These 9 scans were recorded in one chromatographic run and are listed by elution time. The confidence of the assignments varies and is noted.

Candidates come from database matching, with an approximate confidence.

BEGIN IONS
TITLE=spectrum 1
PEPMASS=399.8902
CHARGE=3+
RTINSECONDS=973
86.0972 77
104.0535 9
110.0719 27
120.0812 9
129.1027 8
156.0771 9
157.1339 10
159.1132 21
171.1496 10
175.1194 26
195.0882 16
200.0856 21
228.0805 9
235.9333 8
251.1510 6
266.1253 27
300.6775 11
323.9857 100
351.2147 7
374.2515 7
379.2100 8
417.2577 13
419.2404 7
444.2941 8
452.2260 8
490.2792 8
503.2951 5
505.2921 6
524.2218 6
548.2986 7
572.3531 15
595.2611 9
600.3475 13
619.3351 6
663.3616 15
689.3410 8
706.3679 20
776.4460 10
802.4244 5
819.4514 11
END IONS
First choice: LAGHLSAMAK[Carbamyl]R
Est. probability: 0.85
Precursor neutral mass: 1196.649 Da
What each peak is: 86.0972 -> Imm-L/I, 104.0535 -> Imm-M, 110.0719 -> Imm-H, 157.1339 -> a2, 175.1194 -> y1, 266.1253 -> int(AGH), 351.2147 -> a4, 379.2100 -> b4, 417.2577 -> y3, 548.2986 -> y4, 619.3351 -> y5, 689.3410 -> y6-NH3, 706.3679 -> y6, 802.4244 -> y7-NH3, 819.4514 -> y7

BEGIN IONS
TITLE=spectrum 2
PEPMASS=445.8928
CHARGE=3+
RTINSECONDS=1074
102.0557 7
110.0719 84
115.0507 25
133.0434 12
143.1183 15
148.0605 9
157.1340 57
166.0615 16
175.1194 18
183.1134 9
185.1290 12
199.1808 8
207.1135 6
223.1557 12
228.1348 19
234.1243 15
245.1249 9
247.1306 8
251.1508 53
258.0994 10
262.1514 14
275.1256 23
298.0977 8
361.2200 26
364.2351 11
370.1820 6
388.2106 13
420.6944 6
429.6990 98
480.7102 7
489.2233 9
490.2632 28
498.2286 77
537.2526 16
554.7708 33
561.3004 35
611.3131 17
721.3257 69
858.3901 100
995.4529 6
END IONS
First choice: [Carbamyl]-AILHHC[Carbamidomethyl]AEVSR
Est. probability: 0.85
Precursor neutral mass: 1334.657 Da
What each peak is: 102.0557 -> Imm-E, 110.0719 -> Imm-H, 115.0507 -> b1, 133.0434 -> Imm-C(cam), 175.1194 -> y1, 223.1557 -> int(LH-CO), 228.1348 -> b2, 245.1249 -> y2-NH3, 247.1306 -> int(HH-CO), 251.1508 -> int(LH), 262.1514 -> y2, 275.1256 -> int(HH), 298.0977 -> int(HC[Carbamidomethyl]), 361.2200 -> y3, 364.2351 -> int(ILH), 370.1820 -> y9+++, 388.2106 -> int(LHH), 420.6944 -> y7-H2O++, 429.6990 -> y7++, 489.2233 -> y8-H2O++, 490.2632 -> y4, 498.2286 -> y8++, 554.7708 -> y9++, 561.3004 -> y5, 611.3131 -> y10++, 721.3257 -> y6, 858.3901 -> y7, 995.4529 -> y8

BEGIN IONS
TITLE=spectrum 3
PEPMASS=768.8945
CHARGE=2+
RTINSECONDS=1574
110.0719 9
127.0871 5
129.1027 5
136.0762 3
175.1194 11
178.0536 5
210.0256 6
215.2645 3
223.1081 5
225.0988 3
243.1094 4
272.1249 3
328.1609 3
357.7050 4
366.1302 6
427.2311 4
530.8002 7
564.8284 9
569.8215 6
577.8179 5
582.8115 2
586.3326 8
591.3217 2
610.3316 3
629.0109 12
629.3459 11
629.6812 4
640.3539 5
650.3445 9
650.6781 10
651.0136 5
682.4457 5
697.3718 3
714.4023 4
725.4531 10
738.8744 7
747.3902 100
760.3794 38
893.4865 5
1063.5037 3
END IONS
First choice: SYDILREGEAK[Carbamyl]GR
Est. probability: 0.30
Precursor neutral mass: 1535.774 Da
What each peak is: 136.0762 -> Imm-Y, 175.1194 -> y1, 223.1081 -> a2, 366.1302 -> b3, 577.8179 -> y10-NH3++, 586.3326 -> y10++, 760.3794 -> precursor-NH3++, 1063.5037 -> b9

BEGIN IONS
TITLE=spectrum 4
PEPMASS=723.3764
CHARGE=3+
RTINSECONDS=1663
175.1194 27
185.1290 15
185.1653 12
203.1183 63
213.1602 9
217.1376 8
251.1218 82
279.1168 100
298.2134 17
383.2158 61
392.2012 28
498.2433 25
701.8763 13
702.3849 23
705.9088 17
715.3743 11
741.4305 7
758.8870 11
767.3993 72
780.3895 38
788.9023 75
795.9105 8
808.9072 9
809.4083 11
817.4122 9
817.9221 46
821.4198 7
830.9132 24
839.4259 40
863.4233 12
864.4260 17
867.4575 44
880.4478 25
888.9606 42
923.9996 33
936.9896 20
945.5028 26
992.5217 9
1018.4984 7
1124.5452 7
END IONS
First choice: no peptide assigned
Precursor neutral mass: 2167.107 Da

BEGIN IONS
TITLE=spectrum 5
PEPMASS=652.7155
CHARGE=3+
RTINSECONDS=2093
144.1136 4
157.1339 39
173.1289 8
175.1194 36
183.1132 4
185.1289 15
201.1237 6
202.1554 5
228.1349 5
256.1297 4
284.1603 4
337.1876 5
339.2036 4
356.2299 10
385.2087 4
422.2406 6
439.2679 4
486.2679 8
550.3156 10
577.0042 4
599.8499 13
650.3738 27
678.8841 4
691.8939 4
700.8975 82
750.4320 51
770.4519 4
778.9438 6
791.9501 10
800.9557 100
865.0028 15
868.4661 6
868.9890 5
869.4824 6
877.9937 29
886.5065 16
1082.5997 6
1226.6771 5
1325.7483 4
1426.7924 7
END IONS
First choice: AIK[Carbamyl]TVTTVTLSGVRPVDR
Est. probability: 0.85
Precursor neutral mass: 1955.125 Da
What each peak is: 157.1339 -> a2, 173.1289 -> int(TV-CO), 175.1194 -> y1, 183.1132 -> int(TV-H2O), 185.1289 -> b2, 201.1237 -> int(TV), 339.2036 -> b3-NH3, 356.2299 -> b3, 439.2679 -> b4-H2O, 486.2679 -> y4, 550.3156 -> y10++, 599.8499 -> y11++, 650.3738 -> y12++, 691.8939 -> y13-H2O++, 700.8975 -> y13++, 750.4320 -> y14++, 791.9501 -> y15-H2O++, 800.9557 -> y15++, 868.4661 -> y8-NH3, 877.9937 -> y16-NH3++, 886.5065 -> y16++, 1082.5997 -> y10-NH3

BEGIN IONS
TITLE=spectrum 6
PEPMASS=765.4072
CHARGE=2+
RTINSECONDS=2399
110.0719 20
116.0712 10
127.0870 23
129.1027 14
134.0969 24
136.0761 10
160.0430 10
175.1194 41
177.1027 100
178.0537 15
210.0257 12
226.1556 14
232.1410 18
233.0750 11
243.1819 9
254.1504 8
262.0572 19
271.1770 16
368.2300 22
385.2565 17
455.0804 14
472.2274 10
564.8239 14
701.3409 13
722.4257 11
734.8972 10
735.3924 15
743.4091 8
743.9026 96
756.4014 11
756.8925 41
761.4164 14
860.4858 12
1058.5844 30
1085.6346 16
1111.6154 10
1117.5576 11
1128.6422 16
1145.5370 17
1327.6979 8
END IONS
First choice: [Carbamyl]-QSGRPFQMAVPLR
Est. probability: 0.35
Precursor neutral mass: 1528.800 Da
What each peak is: 175.1194 -> y1, 271.1770 -> y2-NH3, 368.2300 -> y3-NH3, 385.2565 -> y3, 472.2274 -> b4, 756.4014 -> precursor-H2O++, 756.8925 -> precursor-NH3++, 1058.5844 -> y9

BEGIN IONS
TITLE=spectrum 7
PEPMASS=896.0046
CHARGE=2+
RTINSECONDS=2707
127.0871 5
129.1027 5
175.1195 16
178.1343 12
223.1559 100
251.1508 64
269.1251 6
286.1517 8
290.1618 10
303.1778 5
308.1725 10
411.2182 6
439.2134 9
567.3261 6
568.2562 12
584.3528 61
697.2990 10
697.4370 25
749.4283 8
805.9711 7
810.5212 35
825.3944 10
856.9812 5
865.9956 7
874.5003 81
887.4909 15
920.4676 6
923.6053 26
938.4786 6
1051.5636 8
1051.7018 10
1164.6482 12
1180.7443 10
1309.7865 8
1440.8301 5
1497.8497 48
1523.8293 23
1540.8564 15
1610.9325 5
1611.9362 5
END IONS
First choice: not identified
Precursor neutral mass: 1789.995 Da

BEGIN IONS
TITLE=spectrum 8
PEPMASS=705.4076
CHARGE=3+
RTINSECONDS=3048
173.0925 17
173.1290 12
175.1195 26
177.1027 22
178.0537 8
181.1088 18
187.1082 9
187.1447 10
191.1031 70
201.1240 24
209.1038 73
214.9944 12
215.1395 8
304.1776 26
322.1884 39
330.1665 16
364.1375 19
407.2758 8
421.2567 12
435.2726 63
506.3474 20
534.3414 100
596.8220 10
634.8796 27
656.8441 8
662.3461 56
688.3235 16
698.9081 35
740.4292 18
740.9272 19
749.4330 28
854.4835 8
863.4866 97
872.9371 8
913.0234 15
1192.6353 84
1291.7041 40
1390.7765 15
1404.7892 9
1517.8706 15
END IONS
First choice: HALLVPLGRDPVQTIDVVTA
Est. probability: 0.99
Precursor neutral mass: 2113.201 Da
What each peak is: 173.0925 -> y2-H2O, 173.1290 -> int(VT-CO), 181.1088 -> a2, 187.1447 -> int(TI-CO), 191.1031 -> y2, 201.1240 -> int(VT), 209.1038 -> b2, 215.1395 -> int(TI), 304.1776 -> b3-H2O, 322.1884 -> b3, 330.1665 -> int(TID), 407.2758 -> a4, 435.2726 -> b4, 506.3474 -> a5, 534.3414 -> b5, 634.8796 -> b12++, 698.9081 -> b13++, 740.4292 -> b14-H2O++, 740.9272 -> b14-H2O++ iso1, 749.4330 -> b14++, 854.4835 -> b16-H2O++, 863.4866 -> b16++, 913.0234 -> b17++

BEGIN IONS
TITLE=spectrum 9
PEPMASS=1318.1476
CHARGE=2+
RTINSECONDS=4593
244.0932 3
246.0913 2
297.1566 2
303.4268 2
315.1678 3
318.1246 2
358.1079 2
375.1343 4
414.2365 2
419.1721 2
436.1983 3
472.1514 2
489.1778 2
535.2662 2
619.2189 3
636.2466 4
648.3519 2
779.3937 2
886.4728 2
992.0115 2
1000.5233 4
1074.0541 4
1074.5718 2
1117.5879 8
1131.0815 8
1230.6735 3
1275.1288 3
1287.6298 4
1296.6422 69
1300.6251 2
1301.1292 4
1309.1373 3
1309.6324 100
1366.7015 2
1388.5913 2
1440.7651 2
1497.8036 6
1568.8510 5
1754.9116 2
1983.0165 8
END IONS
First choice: [Carbamyl]-AMENFPMWAGARLPIQMIVTC[Carbamidomethyl]R
Est. probability: 0.85
Precursor neutral mass: 2634.281 Da
What each peak is: 244.0932 -> int(EN), 246.0913 -> b2, 318.1246 -> y2-NH3, 375.1343 -> b3, 419.1721 -> y3-NH3, 436.1983 -> y3, 472.1514 -> b4-NH3, 489.1778 -> b4, 535.2662 -> y4, 619.2189 -> b5-NH3, 636.2466 -> b5, 648.3519 -> y5, 779.3937 -> y6, 886.4728 -> y15++, 992.0115 -> y17-NH3++, 1000.5233 -> y17++, 1074.0541 -> y18++, 1117.5879 -> y9, 1131.0815 -> y19++, 1230.6735 -> y10, 1309.1373 -> precursor-H2O++, 1309.6324 -> precursor-NH3++, 1388.5913 -> b12-NH3, 1497.8036 -> y13-NH3, 1568.8510 -> y14-NH3, 1754.9116 -> y15-NH3, 1983.0165 -> y17-NH3

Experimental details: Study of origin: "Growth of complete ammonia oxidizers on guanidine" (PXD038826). Organism of origin: Candidatus Nitrospira inopinata. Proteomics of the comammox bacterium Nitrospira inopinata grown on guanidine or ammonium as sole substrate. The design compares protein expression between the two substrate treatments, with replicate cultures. Cells lysed in urea/thiourea, reduced with DTT, alkylated with iodoacetamide, trypsin digested, desalted on C18 ZipTips; nanoLC-MS on Q Exactive HF, Orbitrap MS 350-1550 m/z at 120,000 resolution. The sample was digested using trypsin. How were the spectra acquired? On Q Exactive HF, using HCD.